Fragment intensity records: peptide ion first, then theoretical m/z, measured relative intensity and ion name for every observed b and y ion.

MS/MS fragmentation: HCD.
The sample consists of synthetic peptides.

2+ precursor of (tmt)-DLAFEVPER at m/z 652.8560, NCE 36
175.1190 / 55 "y1"
345.1971 / 37 "b1"
401.2143 / 21 "y3"
458.2812 / 19 "b2"
500.2827 / 49 "y4"
529.3184 / 33 "b3"
629.3253 / 6 "y5"
676.3867 / 30 "b4"
776.3937 / 13 "y6"
805.4293 / 100 "b5"
847.4308 / 19 "y7"
904.4977 / 44 "b6"
960.5149 / 40 "y8"
1001.5505 / 1 "b7"
1130.5931 / 12 "b8"

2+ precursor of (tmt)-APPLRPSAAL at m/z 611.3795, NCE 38
132.1019 / 4 "y1"
203.1390 / 5 "y2"
274.1761 / 1 "y3"
301.2073 / 100 "b1"
382.7527 / 23 "b5²⁺"
398.2601 / 9 "b2"
412.7531 / 3 "y8²⁺"
458.2609 / 8 "y5"
461.2794 / 13 "y9²⁺"
474.7950 / 3 "b7²⁺"
510.3136 / 4 "b8²⁺"
545.8322 / 8 "b9²⁺"
608.3969 / 10 "b4"
614.3621 / 2 "y6"
727.4461 / 2 "y7"
764.4980 / 1 "b5"
824.4988 / 10 "y8"
921.5516 / 68 "y9"

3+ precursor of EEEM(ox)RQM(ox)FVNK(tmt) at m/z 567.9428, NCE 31
259.0925 / 5 "b2"
376.2757 / 27 "y1"
410.1687 / 2 "b6²⁺"
483.6864 / 3 "b7²⁺"
490.3187 / 100 "y2"
584.3289 / 7 "y7²⁺"
589.3871 / 30 "y3"
657.8466 / 5 "y8²⁺"
722.3679 / 13 "y9²⁺"
736.4555 / 14 "y4"
786.8892 / 2 "y10²⁺"
819.3301 / 2 "b6"
966.3655 / 3 "b7"
1113.4340 / 2 "b8"

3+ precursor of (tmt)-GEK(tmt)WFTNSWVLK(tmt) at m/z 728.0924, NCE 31
376.2757 / 63 "y1"
387.2497 / 11 "b3²⁺"
387.7574 / 5 "y4²⁺"
416.2343 / 12 "b2"
480.2894 / 23 "b4²⁺"
489.3598 / 100 "y2"
553.8236 / 44 "b5²⁺"
588.4282 / 74 "y3"
604.3474 / 45 "b6²⁺"
661.3689 / 53 "b7²⁺"
704.8849 / 81 "b8²⁺"
705.3926 / 73 "y9²⁺"
773.4922 / 4 "b3"
774.5075 / 41 "y4"
797.9246 / 53 "b9²⁺"
847.4587 / 51 "b10²⁺"
861.5396 / 49 "y5"
884.0215 / 11 "y10²⁺"
904.0008 / 19 "b11²⁺"
948.5428 / 4 "y11²⁺"
975.5825 / 23 "y6"
1076.6301 / 21 "y7"
1106.6399 / 8 "b5"
1207.6876 / 5 "b6"
1223.6986 / 8 "y8"
1321.7305 / 3 "b7"
1408.7626 / 4 "b8"
1409.7778 / 7 "y9"

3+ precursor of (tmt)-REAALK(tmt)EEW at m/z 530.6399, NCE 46
193.6393 / 43 "b1²⁺"
205.0972 / 42 "y1"
258.1606 / 28 "b2²⁺"
293.6791 / 25 "b3²⁺"
329.1977 / 37 "b4²⁺"
385.7397 / 21 "b5²⁺"
386.2713 / 64 "b1"
515.3139 / 30 "b2"
564.3687 / 17 "b6²⁺"
586.3510 / 35 "b3"
628.8900 / 6 "b7²⁺"
657.3881 / 64 "b4"
770.4722 / 100 "b5"
820.4402 / 18 "y4"
933.5243 / 5 "y5"

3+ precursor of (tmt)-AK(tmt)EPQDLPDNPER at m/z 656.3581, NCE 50
175.1190 / 100 "y1"
301.2073 / 36 "b1"
304.1616 / 5 "y2"
329.7362 / 10 "b2²⁺"
394.2575 / 23 "b3²⁺"
401.2143 / 29 "y3"
442.7839 / 4 "b4²⁺"
506.8132 / 8 "b5²⁺"
515.2573 / 76 "y4"
564.3267 / 46 "b6²⁺"
620.8687 / 1 "b7²⁺"
630.2842 / 5 "y5"
658.4652 / 8 "b2"
727.3369 / 11 "y6"
787.5078 / 6 "b3"
840.4210 / 16 "y7"
1127.6461 / 3 "b6"
1180.5593 / 2 "y10"

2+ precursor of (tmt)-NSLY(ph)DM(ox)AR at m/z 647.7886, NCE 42
175.1190 / 100 "y1"
246.1561 / 46 "y2"
344.2131 / 53 "b1"
393.1915 / 16 "y3"
431.2452 / 44 "b2"
544.3292 / 60 "b3"
787.3589 / 23 "b4"
902.3858 / 67 "b5"

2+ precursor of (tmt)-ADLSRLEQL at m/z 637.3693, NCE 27
132.1019 / 3 "y1"
260.1605 / 11 "y2"
301.2073 / 13 "b1"
386.7294 / 17 "b5²⁺"
416.2343 / 81 "b2"
443.2714 / 9 "b6²⁺"
507.7927 / 100 "b7²⁺"
529.3184 / 8 "b3"
571.8220 / 74 "b8²⁺"
616.3503 / 18 "b4"
745.4203 / 6 "y6"
858.5043 / 39 "y7"
973.5313 / 7 "y8"

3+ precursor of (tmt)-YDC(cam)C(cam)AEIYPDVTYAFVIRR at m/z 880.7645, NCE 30
175.1190 / 34 "y1"
331.2201 / 4 "y2"
381.2427 / 4 "y6²⁺"
393.2336 / 8 "b1"
444.3041 / 5 "y3"
462.7743 / 5 "y7²⁺"
508.2605 / 27 "b2"
513.2982 / 13 "y8²⁺"
543.3726 / 6 "y4"
562.8324 / 100 "y9²⁺"
668.2911 / 4 "b3"
668.8723 / 39 "y11²⁺"
750.4039 / 20 "y12²⁺"
761.4781 / 6 "y6"
806.9459 / 20 "y13²⁺"
828.3218 / 13 "b4"
899.3589 / 14 "b5"
924.5414 / 7 "y7"
1025.5891 / 12 "y8"
1028.4015 / 77 "b6"
1067.0165 / 29 "y17²⁺"
1141.4856 / 61 "b7"
1233.5872 / 23 "b18²⁺"
1239.6844 / 5 "y10"
1304.5488 / 40 "b8"
1336.7372 / 30 "y11"
1499.8005 / 6 "y12"
1516.6285 / 19 "b10"

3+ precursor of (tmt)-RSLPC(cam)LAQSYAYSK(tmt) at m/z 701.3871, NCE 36
193.6393 / 1 "b1²⁺"
237.1553 / 3 "b2²⁺"
293.6974 / 4 "b3²⁺"
313.6892 / 3 "y3²⁺"
342.2237 / 7 "b4²⁺"
376.2757 / 36 "y1"
386.2713 / 5 "b1"
422.2390 / 50 "b5²⁺"
463.3078 / 91 "y2"
473.3033 / 4 "b2"
478.7811 / 46 "b6²⁺"
514.2996 / 61 "b7²⁺"
578.3289 / 89 "b8²⁺"
586.3874 / 12 "b3"
621.8450 / 65 "b9²⁺"
626.3711 / 100 "y3"
683.4402 / 2 "b4"
697.4082 / 93 "y4"
703.3766 / 26 "b10²⁺"
738.8951 / 26 "b11²⁺"
820.4268 / 4 "b12²⁺"
843.4708 / 13 "b5"
860.4716 / 42 "y5"
863.9429 / 2 "b13²⁺"
947.5035 / 51 "y6"
956.5549 / 12 "b6"
1027.5920 / 27 "b7"
1075.5621 / 17 "y7"
1146.5992 / 10 "y8"
1155.6506 / 9 "b8"
1242.6826 / 10 "b9"
1259.6833 / 1 "y9"
1405.7460 / 2 "b10"
1476.7831 / 2 "b11"

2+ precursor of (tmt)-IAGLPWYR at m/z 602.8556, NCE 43
175.1190 / 51 "y1"
338.1823 / 8 "y2"
343.2543 / 27 "b1"
414.2914 / 15 "b2"
471.3128 / 69 "b3"
524.2616 / 2 "y3"
584.3969 / 100 "b4"
621.3143 / 20 "y4"
681.4497 / 5 "b5"
734.3984 / 3 "y5"
791.4199 / 10 "y6"
862.4570 / 25 "y7"
867.5290 / 7 "b6"

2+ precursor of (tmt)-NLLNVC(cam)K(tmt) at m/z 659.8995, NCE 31
344.2131 / 72 "b1"
376.2757 / 39 "y1"
457.2972 / 83 "b2"
536.3064 / 74 "y2"
570.3813 / 80 "b3"
635.3748 / 40 "y3"
684.4242 / 59 "b4"
749.4177 / 100 "y4"
783.4926 / 48 "b5"
862.5018 / 79 "y5"
943.5233 / 19 "b6"
975.5859 / 42 "y6"